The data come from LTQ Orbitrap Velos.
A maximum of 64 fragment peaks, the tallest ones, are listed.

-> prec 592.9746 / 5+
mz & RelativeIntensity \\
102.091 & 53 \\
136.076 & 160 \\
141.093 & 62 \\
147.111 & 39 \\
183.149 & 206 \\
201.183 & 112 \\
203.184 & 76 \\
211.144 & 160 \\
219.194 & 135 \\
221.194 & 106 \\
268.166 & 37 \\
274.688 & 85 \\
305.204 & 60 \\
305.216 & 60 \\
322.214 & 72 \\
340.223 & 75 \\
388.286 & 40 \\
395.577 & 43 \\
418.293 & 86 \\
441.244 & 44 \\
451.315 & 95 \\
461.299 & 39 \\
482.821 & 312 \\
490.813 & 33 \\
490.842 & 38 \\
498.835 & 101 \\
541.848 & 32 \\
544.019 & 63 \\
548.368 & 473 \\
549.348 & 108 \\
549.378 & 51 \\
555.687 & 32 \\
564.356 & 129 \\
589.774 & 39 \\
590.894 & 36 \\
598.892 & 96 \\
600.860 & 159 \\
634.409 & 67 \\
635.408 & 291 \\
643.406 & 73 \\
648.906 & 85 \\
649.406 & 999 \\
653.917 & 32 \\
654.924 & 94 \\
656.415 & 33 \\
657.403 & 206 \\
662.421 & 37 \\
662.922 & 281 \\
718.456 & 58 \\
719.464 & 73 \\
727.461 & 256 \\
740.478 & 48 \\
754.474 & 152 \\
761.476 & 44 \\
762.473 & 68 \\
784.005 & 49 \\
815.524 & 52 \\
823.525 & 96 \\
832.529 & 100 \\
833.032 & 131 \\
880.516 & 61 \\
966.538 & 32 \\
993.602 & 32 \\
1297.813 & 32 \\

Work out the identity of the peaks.
136.08  Y immonium
305.22  intact tag
340.22  int. IP(ox)L
418.29  b1
451.32  y1
482.82  b3++
498.84  y3++
548.37  y4++
598.89  y5++
634.41  y6++
649.41  b6++
653.92  y7-H2O++
662.92  y7++
719.46  y8++
762.47  b8++
823.53  y10-H2O++
832.53  y10++
833.03  y10++ 13C
1297.81  b6

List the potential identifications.
#1 (itraq8)-LNK(itraq8)YGIP(ox)LLGATVK(itraq8)P(ox)K(itraq8) [near certain]

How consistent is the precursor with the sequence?
Theoretical m/z 592.9775; mass error -4.8 ppm.

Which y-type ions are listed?
y1, y3, y4, y5, y6, y7, y8 and y10.